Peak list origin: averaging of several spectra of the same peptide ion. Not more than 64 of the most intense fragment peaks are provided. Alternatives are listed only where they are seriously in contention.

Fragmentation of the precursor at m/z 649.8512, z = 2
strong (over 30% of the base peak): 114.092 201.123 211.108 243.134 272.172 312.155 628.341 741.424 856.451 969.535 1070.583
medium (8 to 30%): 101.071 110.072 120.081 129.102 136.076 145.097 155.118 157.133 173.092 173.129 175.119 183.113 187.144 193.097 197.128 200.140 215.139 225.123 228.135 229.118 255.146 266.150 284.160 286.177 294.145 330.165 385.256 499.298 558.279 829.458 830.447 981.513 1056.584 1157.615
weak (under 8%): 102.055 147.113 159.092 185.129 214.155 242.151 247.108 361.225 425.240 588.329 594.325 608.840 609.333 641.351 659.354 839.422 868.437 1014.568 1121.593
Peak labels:
y1 +R	175.119
y2 +P	272.172
y3 +L	385.256
y4 +N	499.298
y5 +E	628.341
y6 +L	741.424
y7 +D	856.451
y8 +L	969.535
y9 +T	1070.583
y10 +S	1157.615
b2 +(ac)-VS	229.118
b3 +T	330.165
b5 +LD	558.279
y2-NH3	255.146
y7-NH3	839.422
b2-H2O	211.108
b3-H2O	312.155
b4-H2O	425.240
a1	114.092
a2	201.123
TL-CO internal	187.144
TL-H2O internal	197.128
NL-CO internal	200.140
TL internal	215.139
LE-H2O internal	225.123
NL internal	228.135
LE internal	243.134
imm. E	102.055
Sequences that fit:
- (ac)-VSTLDLENLPR, very strong, 99%
Explained intensity: 69%
Backbone bonds with an ion: 10 of 10
Protein's organism: Escherichia coli
Stretches of unproven order: none

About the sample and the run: The sample analysed here came from Escherichia coli. The fragmentation method was HCD.